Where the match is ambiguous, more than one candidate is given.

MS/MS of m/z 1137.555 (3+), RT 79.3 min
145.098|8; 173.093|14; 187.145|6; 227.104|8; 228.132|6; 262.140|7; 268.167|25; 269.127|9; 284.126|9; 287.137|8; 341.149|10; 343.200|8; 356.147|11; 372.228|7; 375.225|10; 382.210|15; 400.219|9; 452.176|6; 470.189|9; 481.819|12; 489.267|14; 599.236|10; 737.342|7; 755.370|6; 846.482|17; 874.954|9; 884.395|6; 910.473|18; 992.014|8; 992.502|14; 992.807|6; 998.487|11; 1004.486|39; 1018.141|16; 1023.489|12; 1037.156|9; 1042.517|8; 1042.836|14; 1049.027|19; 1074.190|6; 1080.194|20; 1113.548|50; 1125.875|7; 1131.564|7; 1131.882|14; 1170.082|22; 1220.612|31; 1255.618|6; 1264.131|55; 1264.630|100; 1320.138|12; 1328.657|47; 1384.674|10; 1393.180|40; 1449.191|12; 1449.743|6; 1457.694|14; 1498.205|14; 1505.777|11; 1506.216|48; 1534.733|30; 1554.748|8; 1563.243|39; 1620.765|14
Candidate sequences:
* ATLGGPEEESTIENYASRPEAFNTPFLNIDK (0.99)
Modified residues: none
Chemical formula: C150H228N38O53
Cleavages seen: 20 of 30
Protein match: Keratinocyte differentiation-associated protein (KRTDAP, P60985)
Species: Homo sapiens
Neutral mass: 3409.643 Da
Peak assignments: a2 at 145.098, b2 at 173.093, internal PE at 227.104, y2 at 262.140, b3-H2O at 268.167, internal GPE at 284.126, internal GGPE at 341.149, b4 at 343.200, internal PEE at 356.147, a5 at 372.228, y3 at 375.225, b5-H2O at 382.210, b5 at 400.219, y4 at 489.267, b8-H2O at 737.342, b8 at 755.370, y7 at 846.482, y15^2 at 874.954, b9 at 884.395, y16^2 at 910.473, y17^2 at 992.014, y18^2 at 1049.027, y29^3 at 1080.194, y19^2 at 1113.548, p-H2O^3 at 1131.564, p-NH3^3 at 1131.882, y20^2 at 1170.082, y21^2 at 1220.612, y22-NH3^2 at 1255.618, y22^2 at 1264.131, y22^2 isotope at 1264.630, y23-NH3^2 at 1320.138, y23^2 at 1328.657, y24-NH3^2 at 1384.674, y24^2 at 1393.180, y25-NH3^2 at 1449.191, y25^2 at 1457.694, y13 at 1505.777, y26^2 at 1506.216, y27^2 at 1534.733, y28-NH3^2 at 1554.748, y28^2 at 1563.243

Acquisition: The sample comes from Homo sapiens. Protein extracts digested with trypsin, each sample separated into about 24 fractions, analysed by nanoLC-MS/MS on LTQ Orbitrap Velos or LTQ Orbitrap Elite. Fragmentation | HCD.